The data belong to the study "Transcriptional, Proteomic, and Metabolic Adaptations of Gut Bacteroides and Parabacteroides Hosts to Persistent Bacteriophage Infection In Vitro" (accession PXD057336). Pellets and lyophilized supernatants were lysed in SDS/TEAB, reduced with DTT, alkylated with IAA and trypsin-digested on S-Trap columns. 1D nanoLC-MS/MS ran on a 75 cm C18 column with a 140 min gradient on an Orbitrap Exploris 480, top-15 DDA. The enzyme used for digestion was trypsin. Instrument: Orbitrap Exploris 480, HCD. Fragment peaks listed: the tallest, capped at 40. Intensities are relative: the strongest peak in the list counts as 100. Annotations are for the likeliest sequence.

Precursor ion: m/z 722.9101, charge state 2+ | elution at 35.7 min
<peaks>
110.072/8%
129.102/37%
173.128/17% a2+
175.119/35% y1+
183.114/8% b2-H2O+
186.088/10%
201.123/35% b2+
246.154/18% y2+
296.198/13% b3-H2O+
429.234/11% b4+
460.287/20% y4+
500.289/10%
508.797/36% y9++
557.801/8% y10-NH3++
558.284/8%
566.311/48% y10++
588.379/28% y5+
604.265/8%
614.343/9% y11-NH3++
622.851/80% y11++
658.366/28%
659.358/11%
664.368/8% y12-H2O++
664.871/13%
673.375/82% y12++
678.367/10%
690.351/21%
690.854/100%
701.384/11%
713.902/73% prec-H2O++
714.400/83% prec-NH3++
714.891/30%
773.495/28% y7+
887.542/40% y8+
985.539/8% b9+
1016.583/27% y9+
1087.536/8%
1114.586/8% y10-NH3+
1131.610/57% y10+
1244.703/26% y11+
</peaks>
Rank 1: VTIDENGKKTIAR
Match confidence: secure
PTMs: none | Molecular formula: C61H109N19O21 | Calculated monoisotopic mass: 1443.8045 Da | Intensity explained: 72% | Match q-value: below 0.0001 | Protein: Large ribosomal subunit protein uL24 (rplX, A0A3E4L2H1) | Protein positions: 88-100 | Species: Bacteroides intestinalis | Residues the ladder does not order: G7-K8, T10-I11